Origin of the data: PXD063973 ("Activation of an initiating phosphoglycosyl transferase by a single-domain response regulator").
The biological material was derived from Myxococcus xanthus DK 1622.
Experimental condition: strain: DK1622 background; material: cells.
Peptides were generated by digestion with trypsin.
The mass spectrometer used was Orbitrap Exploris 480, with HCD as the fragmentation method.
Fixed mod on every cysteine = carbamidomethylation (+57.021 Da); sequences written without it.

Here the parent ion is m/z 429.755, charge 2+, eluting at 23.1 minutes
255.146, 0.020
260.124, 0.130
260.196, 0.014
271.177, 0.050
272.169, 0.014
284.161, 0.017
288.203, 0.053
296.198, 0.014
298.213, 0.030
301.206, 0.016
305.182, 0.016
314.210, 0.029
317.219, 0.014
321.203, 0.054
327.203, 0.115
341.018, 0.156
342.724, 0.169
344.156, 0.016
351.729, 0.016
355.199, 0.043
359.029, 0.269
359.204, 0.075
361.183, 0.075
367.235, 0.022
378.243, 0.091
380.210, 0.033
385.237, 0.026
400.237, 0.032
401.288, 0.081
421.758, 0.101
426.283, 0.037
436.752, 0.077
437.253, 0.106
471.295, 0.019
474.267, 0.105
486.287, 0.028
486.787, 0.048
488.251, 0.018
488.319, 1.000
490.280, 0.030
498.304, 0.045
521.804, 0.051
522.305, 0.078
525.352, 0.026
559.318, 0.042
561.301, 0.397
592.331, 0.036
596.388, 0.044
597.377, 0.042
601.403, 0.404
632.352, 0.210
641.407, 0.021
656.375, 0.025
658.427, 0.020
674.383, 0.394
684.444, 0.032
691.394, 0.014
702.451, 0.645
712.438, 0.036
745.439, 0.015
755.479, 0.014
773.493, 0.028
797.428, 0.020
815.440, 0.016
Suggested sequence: ALLSLADR
Match probability: 99%
Mods: none
Molecular formula: C37H67N11O12
Monoisotopic mass: 857.4971 Da
Share of listed intensity explained: 18%
Bond coverage: 4 of 7
From protein: FAD-binding FR-type domain-containing protein (MXAN_5336, Q1D1I7)
Organism: Myxococcus xanthus
Neutral mass: 857.495 Da
Identified fragments: b3 (298.213), y3-NH3 (344.156), y3 (361.183), b4-H2O (367.235), y4 (474.267), y5 (561.301), y6-H2O (656.375), y6 (674.383)